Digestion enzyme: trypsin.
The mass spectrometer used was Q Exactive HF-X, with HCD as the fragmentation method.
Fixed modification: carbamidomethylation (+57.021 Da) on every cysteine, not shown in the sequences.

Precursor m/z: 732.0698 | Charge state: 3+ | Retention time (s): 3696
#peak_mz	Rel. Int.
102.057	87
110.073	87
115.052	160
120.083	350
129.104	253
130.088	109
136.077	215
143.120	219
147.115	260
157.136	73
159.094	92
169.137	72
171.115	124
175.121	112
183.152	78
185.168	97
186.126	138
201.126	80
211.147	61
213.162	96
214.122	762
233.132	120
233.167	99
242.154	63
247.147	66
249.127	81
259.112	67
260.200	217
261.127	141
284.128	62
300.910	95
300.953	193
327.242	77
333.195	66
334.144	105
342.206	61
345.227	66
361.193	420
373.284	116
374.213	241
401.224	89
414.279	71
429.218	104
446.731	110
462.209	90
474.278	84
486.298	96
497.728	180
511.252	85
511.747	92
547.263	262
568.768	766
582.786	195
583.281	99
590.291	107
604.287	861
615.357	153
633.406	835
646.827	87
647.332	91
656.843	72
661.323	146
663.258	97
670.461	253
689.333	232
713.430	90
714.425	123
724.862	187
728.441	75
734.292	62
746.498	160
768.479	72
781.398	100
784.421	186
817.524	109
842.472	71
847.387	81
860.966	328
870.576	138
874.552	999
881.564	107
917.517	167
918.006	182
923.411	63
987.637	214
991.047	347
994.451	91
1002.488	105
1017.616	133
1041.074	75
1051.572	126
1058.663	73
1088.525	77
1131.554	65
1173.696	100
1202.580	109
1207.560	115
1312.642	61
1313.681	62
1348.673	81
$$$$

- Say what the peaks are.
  {"imm(E)": 102.057, "imm(H)": 110.073, "b1": 115.052, "imm(F)": 120.083, "y1-H2O": 129.104, "y1-NH3": 130.088, "imm(Y)": 136.077, "internal IG-CO": 143.120, "y1": 147.115, "internal IG": 171.115, "internal LP-CO": 183.152, "a2": 186.126, "internal LS": 201.126, "internal LP": 211.147, "b2": 214.122, "internal PY-CO": 233.132, "internal AIG": 242.154, "internal VF": 247.147, "y2": 260.200, "internal PY": 261.127, "a3": 333.195, "b3": 361.193, "y3": 373.284, "internal LPY": 374.213, "b8²⁺": 446.731, "b4": 474.278, "b9²⁺": 511.252, "b10²⁺": 568.768, "b11²⁺": 604.287, "y5": 633.406, "b13²⁺": 689.333, "b14²⁺": 724.862, "y6": 746.498, "b15²⁺": 781.398, "y7": 817.524, "y16²⁺": 860.966, "y8": 874.552, "y17²⁺": 917.517, "y9": 987.637, "y18²⁺": 991.047, "y10": 1058.663, "y11": 1173.696, "b11": 1207.560}

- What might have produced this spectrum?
  1. (carb)-AVFLSHGHEDAIGALPYLLK (confidence 85%)

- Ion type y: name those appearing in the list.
  y1, y2, y3, y5, y6, y7, y8, y9, y10, y11, y16, y17 and y18.

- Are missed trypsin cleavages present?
  No missed cleavages.

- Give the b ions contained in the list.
  b1, b2, b3, b4, b8, b9, b10, b11, b13, b14 and b15.